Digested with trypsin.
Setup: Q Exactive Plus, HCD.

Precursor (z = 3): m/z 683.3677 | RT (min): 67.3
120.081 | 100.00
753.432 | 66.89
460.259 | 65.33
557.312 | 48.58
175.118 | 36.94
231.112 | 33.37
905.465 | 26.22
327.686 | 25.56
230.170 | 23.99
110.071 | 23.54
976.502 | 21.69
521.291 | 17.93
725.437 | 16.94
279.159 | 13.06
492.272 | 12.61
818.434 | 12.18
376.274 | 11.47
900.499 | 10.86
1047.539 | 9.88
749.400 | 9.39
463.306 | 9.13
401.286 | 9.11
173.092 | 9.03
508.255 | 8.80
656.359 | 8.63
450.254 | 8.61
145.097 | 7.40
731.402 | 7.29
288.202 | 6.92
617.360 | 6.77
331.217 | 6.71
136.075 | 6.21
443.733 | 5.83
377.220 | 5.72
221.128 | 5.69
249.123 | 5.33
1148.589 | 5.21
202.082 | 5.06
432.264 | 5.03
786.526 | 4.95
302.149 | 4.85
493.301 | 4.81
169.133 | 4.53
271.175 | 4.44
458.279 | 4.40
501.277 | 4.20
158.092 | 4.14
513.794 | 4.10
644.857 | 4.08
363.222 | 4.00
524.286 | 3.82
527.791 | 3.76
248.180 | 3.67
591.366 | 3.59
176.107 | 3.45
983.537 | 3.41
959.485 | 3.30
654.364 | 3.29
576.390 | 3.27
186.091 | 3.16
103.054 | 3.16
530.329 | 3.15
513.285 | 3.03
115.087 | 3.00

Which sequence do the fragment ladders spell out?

The precursor, m/z 683.3677 with charge state 3+, has neutral mass 2047.081 Da.

The y series goes from the C-terminus, and its starting value is water plus a proton (19.018):
y1 175.118: +156.100 = R
y2 288.202: +113.084 = L/I
y3 401.286: +113.084 = L/I
y4 530.329: +129.043 = E
y5 617.360: +87.031 = S
y6 731.402: +114.042 = N
y7 818.434: +87.032 = S
y8 905.465: +87.031 = S
y9 976.502: +71.037 = A
y10 1047.539: +71.037 = A
y11 1148.589: +101.050 = T
Remainder from the last y ion to MH+: 899.50 = residues not identified by this step

Take a proton (1.007) as the start and read the b series from the N-terminus:
b1 331.217: +330.210 = T with the terminal +229.16
b2 460.259: +129.042 = E
b3 557.312: +97.053 = P
b4 654.364: +97.052 = P
b5 753.432: +99.068 = V
b6 900.499: +147.067 = F

Matched to [TMT6plex]-TEPPVFTAASSNSELIR, 2047.079 Da calc. These steps cannot tell L from I.

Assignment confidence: 99%
Peaks accounted for:
175.118 y1
288.202 y2
401.286 y3
530.329 y4
617.360 y5
731.402 y6
818.434 y7
905.465 y8
976.502 y9
1047.539 y10
1148.589 y11
331.217 b1
460.259 b2
557.312 b3
654.364 b4
753.432 b5
900.499 b6
158.092 y1-NH3
271.175 y2-NH3
959.485 y9-NH3
983.537 b7-H2O
432.264 a2
725.437 a5
145.097 TA-CO internal
173.092 TA internal
202.082 SN internal
221.128 FT-CO internal
231.112 FT-H2O internal
249.123 FT internal
120.081 immonium F
230.170 intact tag